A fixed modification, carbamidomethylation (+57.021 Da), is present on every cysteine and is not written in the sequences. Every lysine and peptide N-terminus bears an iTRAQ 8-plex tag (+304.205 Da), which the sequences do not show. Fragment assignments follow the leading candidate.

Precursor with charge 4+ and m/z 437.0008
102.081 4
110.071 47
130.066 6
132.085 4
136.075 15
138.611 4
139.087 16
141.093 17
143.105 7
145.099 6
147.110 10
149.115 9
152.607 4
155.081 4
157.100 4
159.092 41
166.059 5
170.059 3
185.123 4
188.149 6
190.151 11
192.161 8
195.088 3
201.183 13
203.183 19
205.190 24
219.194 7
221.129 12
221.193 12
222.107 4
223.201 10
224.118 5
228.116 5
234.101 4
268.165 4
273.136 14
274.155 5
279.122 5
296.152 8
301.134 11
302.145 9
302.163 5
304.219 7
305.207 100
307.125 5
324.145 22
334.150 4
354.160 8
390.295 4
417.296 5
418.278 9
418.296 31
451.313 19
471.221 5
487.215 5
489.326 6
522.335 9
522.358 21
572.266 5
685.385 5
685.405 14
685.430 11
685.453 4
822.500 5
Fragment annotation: 451.313 -> y1, 522.358 -> y2, 685.430 -> y3, 418.296 -> b1, 489.326 -> b2, 390.295 -> a1, 110.071 -> immonium H, 136.075 -> immonium Y, 159.092 -> immonium W
Suggested sequence: LATFWHYAK [high]
Mods: only the fixed ones
Elemental formula: C71[13C]14H125N19[15N]2O18
Precursor mass error: -10.3 ppm
Bond coverage: 5 of 8
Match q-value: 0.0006
Species: Felis catus
Precursor neutral mass: 1743.974 Da
Residues whose order the peaks leave open: T3-H6

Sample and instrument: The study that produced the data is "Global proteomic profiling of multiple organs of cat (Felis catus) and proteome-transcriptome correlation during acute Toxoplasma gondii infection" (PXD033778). Sample: Felis catus. Recorded for this sample: time: 7 days post-infection. Protein cleavage by trypsin. The instrument was TripleTOF 5600.